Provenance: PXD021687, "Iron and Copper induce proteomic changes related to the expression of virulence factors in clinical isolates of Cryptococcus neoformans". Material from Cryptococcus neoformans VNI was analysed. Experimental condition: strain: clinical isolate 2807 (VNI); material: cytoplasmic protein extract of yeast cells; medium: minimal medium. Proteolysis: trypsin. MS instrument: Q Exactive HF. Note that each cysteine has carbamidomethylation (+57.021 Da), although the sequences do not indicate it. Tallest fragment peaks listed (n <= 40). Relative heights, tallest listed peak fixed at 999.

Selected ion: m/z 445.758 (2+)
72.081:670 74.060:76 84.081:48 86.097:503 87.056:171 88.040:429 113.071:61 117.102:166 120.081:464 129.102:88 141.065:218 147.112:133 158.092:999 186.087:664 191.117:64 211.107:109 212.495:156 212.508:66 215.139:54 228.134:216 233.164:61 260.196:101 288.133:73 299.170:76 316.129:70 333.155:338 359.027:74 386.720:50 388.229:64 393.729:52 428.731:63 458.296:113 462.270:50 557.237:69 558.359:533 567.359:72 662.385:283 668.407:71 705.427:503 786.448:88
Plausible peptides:
1. NAFLGQLK	98%
Mods: none | Molecular formula: C41H67N11O11 | Explained intensity: 58% | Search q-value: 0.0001 | Source protein: Large subunit ribosomal protein L3 (CNAG_01884, J9VXE8) | Location: 378-385 | Taxon: Cryptococcus neoformans | Neutral mass: 889.501 Da | Order not shown by the fragments: N1-A2, L4-Q6
Assignments:
ion	m/z
imm. K-NH3	84.081
imm. L/I	86.097
a1	87.056
imm. F	120.081
y1-H2O	129.102
y1	147.112
a2	158.092
b2	186.087
y2	260.196
internal-LGQ	299.170
b3-NH3	316.129
b3	333.155
y5	558.359
y6	705.427